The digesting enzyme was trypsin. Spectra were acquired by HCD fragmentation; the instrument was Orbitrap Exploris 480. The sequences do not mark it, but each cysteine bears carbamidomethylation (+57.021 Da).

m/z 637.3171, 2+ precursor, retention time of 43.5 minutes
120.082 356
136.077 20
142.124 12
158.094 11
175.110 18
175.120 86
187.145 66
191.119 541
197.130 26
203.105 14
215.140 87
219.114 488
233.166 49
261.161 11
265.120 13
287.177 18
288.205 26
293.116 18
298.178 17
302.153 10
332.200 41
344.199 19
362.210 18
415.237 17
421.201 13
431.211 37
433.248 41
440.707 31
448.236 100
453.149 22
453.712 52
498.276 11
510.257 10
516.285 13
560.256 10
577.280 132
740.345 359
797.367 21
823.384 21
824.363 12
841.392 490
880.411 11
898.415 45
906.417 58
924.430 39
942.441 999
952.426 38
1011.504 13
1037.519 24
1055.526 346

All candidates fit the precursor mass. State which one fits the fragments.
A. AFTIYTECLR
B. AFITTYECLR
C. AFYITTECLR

B
The matched b and y ions number 9 for A, 12 for B and 6 for C.

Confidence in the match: firm, 99%
Fragment assignments: 175.120 = y1 | 288.205 = y2 | 448.236 = y3 | 577.280 = y4 | 740.345 = y5 | 841.392 = y6 | 421.201 = y6^2 | 942.441 = y7 | 1055.526 = y8 | 219.114 = b2 | 332.200 = b3 | 433.248 = b4 | 158.094 = y1-NH3 | 431.211 = y3-NH3 | 560.256 = y4-NH3 | 823.384 = y6-H2O | 824.363 = y6-NH3 | 924.430 = y7-H2O | 1037.519 = y8-H2O | 415.237 = b4-H2O | 516.285 = b5-H2O | 191.119 = a2 | 175.110 = TT-CO internal | 187.145 = IT-CO internal | 197.130 = IT-H2O internal | 203.105 = TT internal | 215.140 = IT internal | 233.166 = FI-CO internal | 261.161 = FI internal | 265.120 = TY internal | 293.116 = YE internal | 344.199 = FIT-H2O internal | 362.210 = FIT internal | 453.149 = YEC internal | 120.082 = imm(F) | 136.077 = imm(Y)